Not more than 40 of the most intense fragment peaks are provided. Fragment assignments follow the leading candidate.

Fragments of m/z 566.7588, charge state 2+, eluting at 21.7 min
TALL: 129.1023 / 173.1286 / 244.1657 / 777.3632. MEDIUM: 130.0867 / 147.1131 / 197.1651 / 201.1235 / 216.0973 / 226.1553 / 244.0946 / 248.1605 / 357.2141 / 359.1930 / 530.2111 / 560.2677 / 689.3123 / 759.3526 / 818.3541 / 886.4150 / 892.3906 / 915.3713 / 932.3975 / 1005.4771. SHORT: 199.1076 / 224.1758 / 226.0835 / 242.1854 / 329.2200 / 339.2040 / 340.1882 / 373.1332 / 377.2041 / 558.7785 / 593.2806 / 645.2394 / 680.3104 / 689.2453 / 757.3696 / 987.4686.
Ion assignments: 147.1131 [y1 +K], 244.1657 [y2 +P], 359.1930 [y3 +D], 560.2677 [y5 +NS], 689.3123 [y6 +E], 818.3541 [y7 +E], 932.3975 [y8 +N], 201.1235 [b2 +SL], 129.1023 [y1-H2O], 130.0867 [y1-NH3], 226.1553 [y2-H2O], 915.3713 [y8-NH3], 173.1286 [a2], 216.0973 [NE-CO internal], 226.0835 [NE-H2O internal], 244.0946 [NE internal], 373.1332 [NEE internal]
Best hit: SLNEENSDPK
Chance of being right: 0.99
Modified residues: none
Formula: C45H73N13O21
Calculated monoisotopic mass: 1131.5044 Da
Precursor mass error: -1.2 ppm
Matched intensity: 64%
Bond coverage: 7 of 9
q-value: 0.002
Observed mass: 1131.503 Da
Specificity: one end was not made by the enzyme
Stretches of unproven order: S1-L2, N6-S7

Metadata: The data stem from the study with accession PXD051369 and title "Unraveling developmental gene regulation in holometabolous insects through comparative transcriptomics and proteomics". Origin (species): Bombyx mori. Conditions of this sample: material: whole animal; time: egg, freshly laid (white); stage: egg. Protein cleavage by trypsin. Instrument: Orbitrap Exploris 480 (fragmentation by HCD).